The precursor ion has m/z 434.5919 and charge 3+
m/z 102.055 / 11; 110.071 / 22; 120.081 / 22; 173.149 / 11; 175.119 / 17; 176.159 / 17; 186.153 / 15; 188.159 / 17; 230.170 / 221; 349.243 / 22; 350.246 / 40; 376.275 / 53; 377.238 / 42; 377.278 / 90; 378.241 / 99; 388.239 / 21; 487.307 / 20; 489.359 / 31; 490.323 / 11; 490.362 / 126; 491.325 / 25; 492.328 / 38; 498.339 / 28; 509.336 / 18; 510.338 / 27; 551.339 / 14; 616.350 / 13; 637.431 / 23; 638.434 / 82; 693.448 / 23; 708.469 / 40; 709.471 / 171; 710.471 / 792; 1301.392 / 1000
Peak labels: [(102.055, "immonium E"), (175.119, "y1"), (230.170, "tag ion"), (388.239, "b2"), (487.307, "b3"), (498.339, "y4"), (616.350, "b4")]
Leading candidate: [TMT6plex]-ASVETSPLLR [fairly high, 90%]
Mods: a TMT 6/10/11-plex tag on the N-terminus
Formula: C54[13C]4H101N14[15N]O18
Precursor mass error: -1.1 ppm
Bonds covered: 5 of 9
Protein: Diphosphomevalonate decarboxylase (MVD, P53602)
Position in protein: 217-226
Organism: Homo sapiens
Measured neutral mass: 1300.754 Da
Order not fixed by the main ion series: A1-S2, T5-S6, P7-L9

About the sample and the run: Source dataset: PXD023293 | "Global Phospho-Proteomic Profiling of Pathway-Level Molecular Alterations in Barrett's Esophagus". The sample was taken from Homo sapiens. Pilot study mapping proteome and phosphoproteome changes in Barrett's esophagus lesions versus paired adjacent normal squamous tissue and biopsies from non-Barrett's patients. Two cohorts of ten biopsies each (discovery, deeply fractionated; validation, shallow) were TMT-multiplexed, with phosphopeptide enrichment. Sample details: material: esophageal biopsy; multiplexed: Barrett's esophagus, paired adjacent normal and non-Barrett's control biopsies. The protease used was trypsin. Run on Q Exactive HF-X. These are deconvoluted peaks, so an ion of higher charge, the precursor included, can appear at its 1+ m/z.